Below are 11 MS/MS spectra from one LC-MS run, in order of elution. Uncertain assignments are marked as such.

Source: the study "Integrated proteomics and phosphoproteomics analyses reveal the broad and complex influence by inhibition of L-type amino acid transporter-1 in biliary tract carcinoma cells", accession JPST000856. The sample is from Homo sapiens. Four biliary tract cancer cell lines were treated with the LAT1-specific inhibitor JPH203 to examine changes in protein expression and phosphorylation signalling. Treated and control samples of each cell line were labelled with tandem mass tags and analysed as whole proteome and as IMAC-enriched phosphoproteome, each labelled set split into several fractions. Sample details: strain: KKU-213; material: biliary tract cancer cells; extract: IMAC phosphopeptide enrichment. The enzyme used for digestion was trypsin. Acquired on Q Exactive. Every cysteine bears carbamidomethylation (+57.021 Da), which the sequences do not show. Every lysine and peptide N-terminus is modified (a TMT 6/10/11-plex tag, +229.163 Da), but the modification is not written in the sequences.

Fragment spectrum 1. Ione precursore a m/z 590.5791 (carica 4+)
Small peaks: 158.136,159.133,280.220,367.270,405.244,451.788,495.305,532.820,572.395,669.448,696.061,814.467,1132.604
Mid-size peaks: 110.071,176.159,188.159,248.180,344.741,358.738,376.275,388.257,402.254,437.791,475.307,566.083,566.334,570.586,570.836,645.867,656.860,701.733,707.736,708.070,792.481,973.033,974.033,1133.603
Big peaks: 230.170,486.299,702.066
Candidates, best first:
  KESVS(ph)PEDSEKK (99%)
Calculated monoisotopic mass: 2358.2855 Da | Precursor error: +0.8 ppm | Residues whose order the peaks leave open: K1-E2, P6-E7, S9-E10
Peaks accounted for: 376.275 (y(1)), 367.270 (y(2)(2+)), 475.307 (y(4)(2+)), 532.820 (y(5)(2+)), 645.867 (y(7)(2+)), 358.738 (b(2)(2+)), 402.254 (b(3)(2+)), 451.788 (b(4)(2+)), 486.299 (b(5)-H3PO4(2+)), 656.860 (b(8)-H3PO4(2+)), 566.083 (p-H3PO4(4+)), 230.170 (cleaved tag), 566.334 (p-H3PO4(4+) iso1)

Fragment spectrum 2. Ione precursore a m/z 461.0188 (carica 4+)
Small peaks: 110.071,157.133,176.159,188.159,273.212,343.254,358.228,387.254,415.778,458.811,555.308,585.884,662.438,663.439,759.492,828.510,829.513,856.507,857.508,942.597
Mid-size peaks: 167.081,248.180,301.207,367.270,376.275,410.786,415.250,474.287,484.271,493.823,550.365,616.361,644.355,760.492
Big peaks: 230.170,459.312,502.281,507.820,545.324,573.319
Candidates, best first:
  AGGSAALS(ph)PSKK (99%)
Calculated monoisotopic mass: 1840.0428 Da | Precursor error: +1.8 ppm | Residues whose order the peaks leave open: L7-S8
Peaks accounted for: 376.275 (y(1)), 367.270 (y(2)(2+)), 410.786 (y(3)(2+)), 459.312 (y(4)(2+)), 301.207 (b(1)), 358.228 (b(2)), 415.250 (b(3)), 502.281 (b(4)), 573.319 (b(5)), 644.355 (b(6)), 493.823 (y(5)-H3PO4(2+)), 550.365 (y(6)-H3PO4(2+)), 585.884 (y(7)-H3PO4(2+)), 484.271 (b(4)-H2O), 555.308 (b(5)-H2O), 273.212 (a(1)), 387.254 (a(3)), 474.287 (a(4)), 545.324 (a(5)), 616.361 (a(6)), 230.170 (cleaved tag)

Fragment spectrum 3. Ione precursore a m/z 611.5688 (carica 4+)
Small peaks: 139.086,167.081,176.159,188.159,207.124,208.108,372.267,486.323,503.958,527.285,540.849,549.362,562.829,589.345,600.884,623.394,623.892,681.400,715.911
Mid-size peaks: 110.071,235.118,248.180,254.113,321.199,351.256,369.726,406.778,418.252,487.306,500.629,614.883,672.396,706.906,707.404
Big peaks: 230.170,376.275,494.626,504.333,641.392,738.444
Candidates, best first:
  KRS(ph)LATMDS(ph)PPHQK (90%)
  KRSLAT(ph)MDS(ph)PPHQK (5%)
Too few site-determining ions to place the modification firmly.
Calculated monoisotopic mass: 2442.2464 Da | Precursor error: -0.1 ppm | Residues whose order the peaks leave open: K1-R2, S3-S9
Peaks accounted for, taking the likeliest candidate: 376.275 (y(1)), 504.333 (y(2)), 641.392 (y(3)), 321.199 (y(3)(2+)), 738.444 (y(4)), 369.726 (y(4)(2+)), 418.252 (y(5)(2+)), 372.267 (b(2)(2+)), 486.323 (y(2)-H2O), 487.306 (y(2)-NH3), 406.778 (b(3)-H3PO4(2+)), 549.362 (b(6)-H3PO4(2+)), 589.345 (b(6)-H2O(2+)), 614.883 (b(7)-H3PO4(2+)), 672.396 (b(8)-H3PO4(2+)), 207.124 (int. PH-CO), 235.118 (int. PH), 110.071 (imm(H)), 230.170 (cleaved tag)

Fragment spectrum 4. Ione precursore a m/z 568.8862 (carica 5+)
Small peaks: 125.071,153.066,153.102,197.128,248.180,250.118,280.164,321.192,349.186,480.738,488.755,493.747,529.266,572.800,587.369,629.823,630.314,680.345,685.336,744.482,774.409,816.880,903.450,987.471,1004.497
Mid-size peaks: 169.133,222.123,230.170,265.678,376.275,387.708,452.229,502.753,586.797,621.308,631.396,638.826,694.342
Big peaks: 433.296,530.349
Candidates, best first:
  SRWDETPASQMGGST(ph)PVLTPGK (80%)
  SRWDETPASQMGGS(ph)TPVLTPGK (15%)
Too few site-determining ions to place the modification firmly.
Peaks accounted for, taking the likeliest candidate: 376.275 (y(1)), 433.296 (y(2)), 530.349 (y(3)), 265.678 (y(3)(2+)), 631.396 (y(4)), 744.482 (y(5)), 774.409 (b(4)), 387.708 (b(4)(2+)), 903.450 (b(5)), 452.229 (b(5)(2+)), 1004.497 (b(6)), 502.753 (b(6)(2+)), 586.797 (b(8)(2+)), 630.314 (b(9)(2+)), 694.342 (b(10)(2+)), 816.880 (b(13)(2+)), 321.192 (b(3)-H2O(2+)), 987.471 (b(6)-NH3), 493.747 (b(6)-H2O(2+)), 621.308 (b(9)-H2O(2+)), 685.336 (b(10)-H2O(2+)), 169.133 (int. PV-CO), 197.128 (int. PV), 230.170 (cleaved tag)

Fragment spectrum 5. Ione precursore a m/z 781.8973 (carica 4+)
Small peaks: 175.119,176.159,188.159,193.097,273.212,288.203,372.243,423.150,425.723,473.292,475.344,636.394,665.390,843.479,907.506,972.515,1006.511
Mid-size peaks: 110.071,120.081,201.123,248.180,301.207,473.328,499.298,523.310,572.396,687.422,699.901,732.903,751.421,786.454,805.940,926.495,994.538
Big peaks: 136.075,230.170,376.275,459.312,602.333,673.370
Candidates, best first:
  AATEALGEKS(ph)PDSATVSGYDIM(ox)K (95%)
Calculated monoisotopic mass: 3123.5655 Da | Precursor error: -1.7 ppm | Residues whose order the peaks leave open: S10-Y19
Peaks accounted for: 376.275 (y(1)), 523.310 (y(2)), 636.394 (y(3)), 751.421 (y(4)), 301.207 (b(1)), 372.243 (b(2)), 473.292 (b(3)), 602.333 (b(4)), 673.370 (b(5)), 786.454 (b(6)), 843.479 (b(7)), 972.515 (b(8)), 665.390 (b(9)(2+)), 459.312 (y(2)-CH4SO), 572.396 (y(3)-CH4SO), 687.422 (y(4)-CH4SO), 907.506 (y(6)-CH4SO), 994.538 (y(7)-CH4SO), 699.901 (b(10)-H3PO4(2+)), 805.940 (b(12)-H3PO4(2+)), 273.212 (a(1)), 201.123 (int. TV), 423.150 (int. SGYD), 136.075 (imm(Y)), 230.170 (cleaved tag)

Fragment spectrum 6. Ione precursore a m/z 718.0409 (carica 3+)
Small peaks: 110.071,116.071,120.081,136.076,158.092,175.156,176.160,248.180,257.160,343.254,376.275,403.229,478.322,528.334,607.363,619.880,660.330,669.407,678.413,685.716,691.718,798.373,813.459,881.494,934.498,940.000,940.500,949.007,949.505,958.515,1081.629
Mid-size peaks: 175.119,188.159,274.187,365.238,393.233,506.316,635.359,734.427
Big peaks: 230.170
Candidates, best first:
  YIEVFKSS(ph)QEEVR (65%)
  YIEVFKS(ph)SQEEVR (35%)
Too few site-determining ions to place the modification firmly.
Peaks accounted for, taking the likeliest candidate: 175.119 (y(1)), 274.187 (y(2)), 403.229 (y(3)), 660.330 (y(5)), 393.233 (b(1)), 506.316 (b(2)), 635.359 (b(3)), 734.427 (b(4)), 881.494 (b(5)), 619.880 (b(6)(2+)), 158.092 (y(1)-NH3), 257.160 (y(2)-NH3), 365.238 (a(1)), 478.322 (a(2)), 607.363 (a(3)), 120.081 (imm(F)), 136.076 (imm(Y)), 230.170 (cleaved tag)

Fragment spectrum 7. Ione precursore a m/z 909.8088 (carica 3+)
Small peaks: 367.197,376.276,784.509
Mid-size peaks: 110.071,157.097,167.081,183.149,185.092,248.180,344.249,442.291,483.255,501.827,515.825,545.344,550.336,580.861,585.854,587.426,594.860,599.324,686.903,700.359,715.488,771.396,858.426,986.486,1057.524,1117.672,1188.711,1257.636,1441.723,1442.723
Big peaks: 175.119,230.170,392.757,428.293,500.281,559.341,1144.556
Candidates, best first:
  KQS(ph)VFSAPSLSAGASAAEPLDR (99%)
Calculated monoisotopic mass: 2726.4046 Da | Precursor error: -0.0 ppm | Residues whose order the peaks leave open: S3-A7, P8-S9, G13-A14, A17-E18, P19-D21
Peaks accounted for: 175.119 (y(1)), 500.281 (y(4)), 700.359 (y(6)), 771.396 (y(7)), 858.426 (y(8)), 986.486 (y(10)), 1057.524 (y(11)), 1144.556 (y(12)), 1257.636 (y(13)), 1441.723 (y(15)), 587.426 (b(1)), 715.488 (b(2)), 483.255 (y(4)-NH3), 784.509 (b(3)-H3PO4), 392.757 (b(3)-H3PO4(2+)), 442.291 (b(4)-H3PO4(2+)), 515.825 (b(5)-H3PO4(2+)), 1117.672 (b(6)-H3PO4), 559.341 (b(6)-H3PO4(2+)), 599.324 (b(6)-H2O(2+)), 1188.711 (b(7)-H3PO4), 594.860 (b(7)-H3PO4(2+)), 686.903 (b(9)-H3PO4(2+)), 157.097 (int. PS-CO), 167.081 (int. PS-H2O), 185.092 (int. PS), 230.170 (cleaved tag), 1442.723 (y(15) iso1)

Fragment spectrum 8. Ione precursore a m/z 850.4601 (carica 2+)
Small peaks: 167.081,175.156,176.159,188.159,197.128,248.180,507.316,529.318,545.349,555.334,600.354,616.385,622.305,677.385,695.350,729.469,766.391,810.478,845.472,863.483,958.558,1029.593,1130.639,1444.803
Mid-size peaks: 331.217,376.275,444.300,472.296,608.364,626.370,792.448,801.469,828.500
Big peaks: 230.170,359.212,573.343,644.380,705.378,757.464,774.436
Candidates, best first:
  EITALAPS(ph)TMK (99%)
Calculated monoisotopic mass: 1698.9033 Da | Precursor error: +1.4 ppm | Residues whose order the peaks leave open: P7-S8
Peaks accounted for: 376.275 (y(1)), 507.316 (y(2)), 608.364 (y(3)), 359.212 (b(1)), 472.296 (b(2)), 573.343 (b(3)), 644.380 (b(4)), 757.464 (b(5)), 828.500 (b(6)), 677.385 (y(4)-H3PO4), 774.436 (y(5)-H3PO4), 845.472 (y(6)-H3PO4), 958.558 (y(7)-H3PO4), 1029.593 (y(8)-H3PO4), 1130.639 (y(9)-H3PO4), 555.334 (b(3)-H2O), 626.370 (b(4)-H2O), 331.217 (a(1)), 444.300 (a(2)), 545.349 (a(3)), 616.385 (a(4)), 729.469 (a(5)), 801.469 (p-H3PO4(2+)), 230.170 (cleaved tag)

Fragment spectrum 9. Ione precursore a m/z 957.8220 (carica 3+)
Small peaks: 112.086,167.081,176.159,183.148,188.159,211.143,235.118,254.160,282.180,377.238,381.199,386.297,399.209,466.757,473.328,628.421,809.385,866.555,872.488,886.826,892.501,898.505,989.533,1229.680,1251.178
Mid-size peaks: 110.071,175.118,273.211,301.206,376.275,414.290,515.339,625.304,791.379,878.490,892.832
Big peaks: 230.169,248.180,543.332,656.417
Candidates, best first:
  ALELPLAASSIPRPRT(ph)PS(ph)PESHR (30%)
  ALELPLAAS(ph)SIPRPRT(ph)PSPESHR (20%)
  ALELPLAASS(ph)IPRPRT(ph)PSPESHR (15%)
  ALELPLAAS(ph)SIPRPRTPS(ph)PESHR (15%)
  none of these (20%)
Too few site-determining ions to place the modification firmly.
Peaks accounted for, taking the likeliest candidate: 175.118 (y(1)), 399.209 (y(3)), 625.304 (y(5)), 301.206 (b(1)), 414.290 (b(2)), 543.332 (b(3)), 656.417 (b(4)), 866.555 (b(6)), 381.199 (y(3)-H2O), 791.379 (y(7)-H3PO4), 273.211 (a(1)), 386.297 (a(2)), 515.339 (a(3)), 628.421 (a(4)), 183.148 (int. LP-CO), 211.143 (int. LP), 254.160 (int. PR), 282.180 (int. PLA), 110.071 (imm(H)), 112.086 (imm(R-NH3)), 230.169 (cleaved tag)

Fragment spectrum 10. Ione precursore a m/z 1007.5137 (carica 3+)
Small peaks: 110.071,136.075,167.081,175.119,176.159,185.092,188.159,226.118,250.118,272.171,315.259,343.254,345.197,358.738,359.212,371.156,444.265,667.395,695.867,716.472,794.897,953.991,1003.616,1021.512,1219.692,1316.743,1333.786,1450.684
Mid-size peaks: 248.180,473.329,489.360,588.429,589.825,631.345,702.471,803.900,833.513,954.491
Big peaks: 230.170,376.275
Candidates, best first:
  EKPSYDT(ph)ETDPSEGLMNVLK (85%)
  EKPS(ph)YDTETDPSEGLMNVLK (10%)
Too few site-determining ions to place the modification firmly.
Calculated monoisotopic mass: 3019.5070 Da | Precursor error: +4.1 ppm | Residues whose order the peaks leave open: P3-D6, T7-D10, S12-E13, G14-L15
Peaks accounted for, taking the likeliest candidate: 376.275 (y(1)), 489.360 (y(2)), 588.429 (y(3)), 702.471 (y(4)), 833.513 (y(5)), 1003.616 (y(7)), 1219.692 (y(9)), 1316.743 (y(10)), 359.212 (b(1)), 716.472 (b(2)), 358.738 (b(2)(2+)), 589.825 (b(6)(2+)), 631.345 (b(7)-H3PO4(2+)), 695.867 (b(8)-H3PO4(2+)), 803.900 (b(10)-H3PO4(2+)), 167.081 (int. PS-H2O), 185.092 (int. PS), 371.156 (int. PSEG), 136.075 (imm(Y)), 230.170 (cleaved tag)

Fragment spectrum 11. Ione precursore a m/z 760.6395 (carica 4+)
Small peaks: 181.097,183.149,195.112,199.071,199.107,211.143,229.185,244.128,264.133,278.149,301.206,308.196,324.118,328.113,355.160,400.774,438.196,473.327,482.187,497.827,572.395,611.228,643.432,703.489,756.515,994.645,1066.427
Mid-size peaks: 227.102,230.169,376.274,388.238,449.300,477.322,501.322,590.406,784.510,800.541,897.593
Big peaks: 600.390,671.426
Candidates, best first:
  ASLVALPEQTAS(ph)EEET(ph)PPPLLTK (40%)
  ASLVALPEQT(ph)ASEEET(ph)PPPLLTK (35%)
  ASLVALPEQT(ph)AS(ph)EEETPPPLLTK (20%)
Too few site-determining ions to place the modification firmly.
Peaks accounted for, taking the likeliest candidate: 376.274 (y(1)), 477.322 (y(2)), 590.406 (y(3)), 703.489 (y(4)), 800.541 (y(5)), 400.774 (y(5)(2+)), 897.593 (y(6)), 449.300 (y(6)(2+)), 994.645 (y(7)), 497.827 (y(7)(2+)), 301.206 (b(1)), 388.238 (b(2)), 501.322 (b(3)), 600.390 (b(4)), 671.426 (b(5)), 784.510 (b(6)), 572.395 (y(3)-H2O), 473.327 (a(3)), 643.432 (a(5)), 756.515 (a(6)), 183.149 (int. LP-CO), 195.112 (int. PP), 199.107 (int. PE-CO), 211.143 (int. LP), 227.102 (int. PE), 308.196 (int. PPL), 355.160 (int. PEQ), 230.169 (cleaved tag)